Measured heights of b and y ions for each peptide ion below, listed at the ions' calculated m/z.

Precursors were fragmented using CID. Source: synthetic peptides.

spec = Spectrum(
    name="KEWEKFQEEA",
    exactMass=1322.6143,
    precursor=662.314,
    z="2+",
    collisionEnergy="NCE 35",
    Mz=np.array([623.267, 617.791, 598.267, 573.267, 488.748, 476.199, 444.224, 424.719, 376.185, 351.184, 348.140, 258.145, 219.098]),
    height=np.array([38, 91, 6, 100, 14, 19, 26, 4, 3, 2, 25, 16, 11]),
    ion=["y5", "b9^2", "y9^2", "b4", "b7^2", "y4", "b3", "b6^2", "y6^2", "b5^2", "y3", "b2", "y2"]
)

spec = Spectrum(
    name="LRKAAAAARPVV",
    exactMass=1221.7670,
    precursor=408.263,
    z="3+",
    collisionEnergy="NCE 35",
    Mz=np.array([909.574, 825.494, 754.457, 753.473, 683.420, 682.436, 612.383, 611.399, 555.349, 553.351, 541.346, 540.362, 503.817, 477.298, 470.309, 469.325, 455.291, 413.251, 398.287, 377.732, 377.240, 342.214, 341.722, 314.207, 306.695, 306.203, 271.176, 270.684, 270.192, 235.658, 235.166, 217.155, 199.647, 118.086]),
    height=np.array([1, 1, 3, 1, 26, 3, 84, 17, 3, 85, 100, 41, 2, 3, 25, 20, 23, 1, 10, 3, 3, 18, 26, 6, 21, 35, 23, 23, 11, 5, 5, 1, 1, 2]),
    ion=["b9", "y9", "y8", "b8", "y7", "b7", "y6", "b6", "y11^2", "b11^2", "y5", "b5", "b10^2", "y10^2", "y4", "b4", "b9^2", "y9^2", "b3", "y8^2", "b8^2", "y7^2", "b7^2", "y3", "y6^2", "b6^2", "y5^2", "b5^2", "b2", "y4^2", "b4^2", "y2", "b3^2", "y1"]
)

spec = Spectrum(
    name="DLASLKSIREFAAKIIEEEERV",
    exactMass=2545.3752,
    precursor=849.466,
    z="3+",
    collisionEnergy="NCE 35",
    Mz=np.array([1718.907, 1643.948, 1562.806, 1530.864, 1433.763, 1402.769, 1331.732, 1286.695, 1260.695, 1215.658, 1215.155, 1159.639, 1144.621, 1137.105, 1124.121, 1113.626, 1080.605, 1072.583, 1024.063, 1016.526, 1008.062, 984.584, 960.015, 943.541, 916.499, 903.442, 879.020, 859.957, 828.483, 822.478, 790.358, 781.907, 765.936, 717.385, 715.398, 701.888, 666.370, 661.315, 630.851, 628.366, 608.333, 572.814, 557.317, 532.273, 508.767, 500.271, 492.795, 452.225, 403.230, 387.187, 358.203, 331.161, 300.155, 274.187]),
    height=np.array([1, 1, 1, 1, 1, 10, 7, 4, 5, 10, 1, 26, 14, 5, 32, 8, 20, 37, 54, 71, 16, 3, 51, 32, 8, 100, 33, 3, 6, 79, 49, 8, 99, 11, 7, 10, 6, 29, 3, 2, 6, 10, 3, 12, 2, 4, 1, 2, 18, 5, 1, 1, 4, 4]),
    ion=["y14", "b15", "y13", "b14", "y12", "b13", "b12", "y11", "b11", "y10", "b21^2", "y20^2", "y9", "b20^2", "y19^2", "b10", "y18^2", "b19^2", "y17^2", "y8", "b18^2", "b9", "y16^2", "b17^2", "y15^2", "y7", "b16^2", "y14^2", "b8", "b15^2", "y6", "y13^2", "b14^2", "y12^2", "b7", "b13^2", "b12^2", "y5", "b11^2", "b6", "y10^2", "y9^2", "b10^2", "y4", "y8^2", "b5", "b9^2", "y7^2", "y3", "b4", "b7^2", "y5^2", "b3", "y2"]
)

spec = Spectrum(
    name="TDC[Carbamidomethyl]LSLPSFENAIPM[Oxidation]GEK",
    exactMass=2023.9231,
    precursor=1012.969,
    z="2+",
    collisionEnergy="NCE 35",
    Mz=np.array([1878.825, 1808.856, 1692.761, 1648.825, 1545.725, 1535.741, 1448.709, 1448.673, 1335.625, 1335.589, 1264.551, 1238.572, 1151.540, 1150.509, 1021.466, 1004.472, 962.445, 904.932, 875.429, 874.398, 787.365, 768.374, 761.386, 690.349, 690.313, 668.316, 577.265, 577.229, 576.274, 490.197, 480.212, 377.113, 333.177]),
    height=np.array([2, 1, 3, 3, 1, 7, 45, 45, 100, 100, 2, 2, 6, 3, 1, 24, 4, 15, 14, 8, 3, 21, 6, 21, 21, 3, 76, 76, 3, 12, 2, 1, 3]),
    ion=["b17", "y16", "b15", "y15", "b14", "y14", "y13", "b13", "y12", "b12", "b11", "y11", "y10", "b10", "b9", "y9", "y17^2", "y16^2", "y8", "b8", "b7", "y14^2", "y7", "y6", "b6", "y12^2", "y5", "b5", "y10^2", "b4", "y4", "b3", "y3"]
)

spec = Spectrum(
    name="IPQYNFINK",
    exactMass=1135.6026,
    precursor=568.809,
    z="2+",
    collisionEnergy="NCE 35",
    Mz=np.array([1023.526, 990.504, 926.473, 876.461, 798.414, 763.377, 635.351, 616.309, 521.308, 512.267, 502.266, 463.740, 374.240, 339.203, 318.179, 261.158, 261.156, 211.144]),
    height=np.array([4, 2, 11, 2, 8, 2, 3, 1, 2, 100, 1, 3, 2, 1, 1, 3, 3, 2]),
    ion=["y8", "b8", "y7", "b7", "y6", "b6", "y5", "b5", "y4", "y8^2", "b4", "y7^2", "y3", "b3", "y5^2", "y4^2", "y2", "b2"]
)

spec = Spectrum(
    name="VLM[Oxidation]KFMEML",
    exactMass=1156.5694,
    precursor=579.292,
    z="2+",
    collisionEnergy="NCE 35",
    Mz=np.array([1058.508, 1026.482, 945.424, 895.442, 798.389, 766.399, 670.294, 635.359, 529.758, 523.225, 513.745, 488.290, 473.216, 448.224, 399.698, 392.185, 360.195, 318.183, 263.142, 213.160]),
    height=np.array([1, 13, 23, 22, 7, 12, 2, 3, 12, 8, 100, 3, 4, 10, 1, 4, 2, 1, 7, 6]),
    ion=["y8", "b8", "y7", "b7", "y6", "b6", "y5", "b5", "y8^2", "y4", "b8^2", "b4", "y7^2", "b7^2", "y6^2", "y3", "b3", "b5^2", "y2", "b2"]
)

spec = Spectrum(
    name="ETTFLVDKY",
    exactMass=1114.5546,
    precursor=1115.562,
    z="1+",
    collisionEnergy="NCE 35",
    Mz=np.array([986.519, 934.488, 885.472, 806.393, 784.424, 691.366, 637.356, 592.298, 524.271, 479.214, 425.203, 332.145, 310.176]),
    height=np.array([45, 59, 47, 92, 52, 100, 64, 98, 75, 19, 60, 15, 3]),
    ion=["y8", "b8", "y7", "b7", "y6", "b6", "y5", "b5", "y4", "b4", "y3", "b3", "y2"]
)

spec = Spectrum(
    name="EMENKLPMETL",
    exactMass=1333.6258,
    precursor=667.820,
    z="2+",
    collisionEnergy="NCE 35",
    Mz=np.array([1203.538, 1102.491, 1074.550, 973.448, 945.507, 842.408, 831.464, 745.355, 703.370, 632.271, 603.299, 602.273, 590.285, 551.749, 504.176, 493.233, 487.228, 473.257, 416.236, 390.133, 373.181, 362.192, 316.639, 261.090, 233.150]),
    height=np.array([2, 16, 10, 9, 8, 5, 6, 47, 19, 20, 7, 41, 100, 10, 5, 6, 4, 3, 1, 4, 3, 6, 4, 3, 10]),
    ion=["b10", "b9", "y9", "b8", "y8", "b7", "y7", "b6", "y6", "b5", "y10^2", "b10^2", "y5", "b9^2", "b4", "y4", "b8^2", "y8^2", "y7^2", "b3", "b6^2", "y3", "b5^2", "b2", "y2"]
)